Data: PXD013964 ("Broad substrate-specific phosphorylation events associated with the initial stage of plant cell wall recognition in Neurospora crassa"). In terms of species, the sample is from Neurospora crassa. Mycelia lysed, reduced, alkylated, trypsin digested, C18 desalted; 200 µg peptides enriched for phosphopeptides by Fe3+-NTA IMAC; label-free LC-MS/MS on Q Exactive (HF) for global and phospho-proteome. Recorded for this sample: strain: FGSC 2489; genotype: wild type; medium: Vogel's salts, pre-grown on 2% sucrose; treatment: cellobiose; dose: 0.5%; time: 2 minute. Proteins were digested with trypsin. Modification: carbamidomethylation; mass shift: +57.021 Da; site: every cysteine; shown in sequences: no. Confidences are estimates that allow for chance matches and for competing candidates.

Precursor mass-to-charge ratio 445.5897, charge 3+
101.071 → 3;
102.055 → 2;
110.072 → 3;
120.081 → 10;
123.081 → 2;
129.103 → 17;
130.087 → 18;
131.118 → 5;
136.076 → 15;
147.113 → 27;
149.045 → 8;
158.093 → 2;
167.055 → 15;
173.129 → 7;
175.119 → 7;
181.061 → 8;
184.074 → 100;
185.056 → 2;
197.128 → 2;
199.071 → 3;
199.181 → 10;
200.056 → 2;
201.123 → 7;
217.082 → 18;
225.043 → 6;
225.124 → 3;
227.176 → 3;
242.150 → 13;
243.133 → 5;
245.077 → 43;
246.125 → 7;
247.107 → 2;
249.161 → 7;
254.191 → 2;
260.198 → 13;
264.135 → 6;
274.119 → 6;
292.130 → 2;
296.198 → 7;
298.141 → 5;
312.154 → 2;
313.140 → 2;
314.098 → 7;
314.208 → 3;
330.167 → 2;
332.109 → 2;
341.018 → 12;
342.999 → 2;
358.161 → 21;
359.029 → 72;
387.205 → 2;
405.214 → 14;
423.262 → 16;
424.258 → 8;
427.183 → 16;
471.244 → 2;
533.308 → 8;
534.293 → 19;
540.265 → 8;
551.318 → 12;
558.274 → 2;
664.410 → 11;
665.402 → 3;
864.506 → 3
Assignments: 147.11 -> y(1); 260.20 -> y(2); 423.26 -> y(3); 551.32 -> y(4); 664.41 -> y(5); 864.51 -> y(7); 245.08 -> b(2); 358.16 -> b(3); 471.24 -> b(4); 558.27 -> b(5); 129.10 -> y(1)-H2O; 130.09 -> y(1)-NH3; 533.31 -> y(4)-H2O; 534.29 -> y(4)-NH3; 424.26 -> y(7)-NH3(2+); 540.27 -> b(5)-H2O; 217.08 -> a(2); 330.17 -> a(3); 296.20 -> int. LLS-H2O; 314.21 -> int. LLS; 405.21 -> int. LQY; 101.07 -> immonium Q; 102.06 -> immonium E; 136.08 -> immonium Y
Call: DELLSLLQYLK
Assignment confidence: 0.99
Modifications: none; Calculated mass: 1333.7493 Da; Error: -1.5 ppm; Source protein: RNA binding effector protein Scp160 (NCU03897, V5IM50); Protein positions: 851-861; Protein's organism: Neurospora crassa; Precursor neutral mass: 1333.747 Da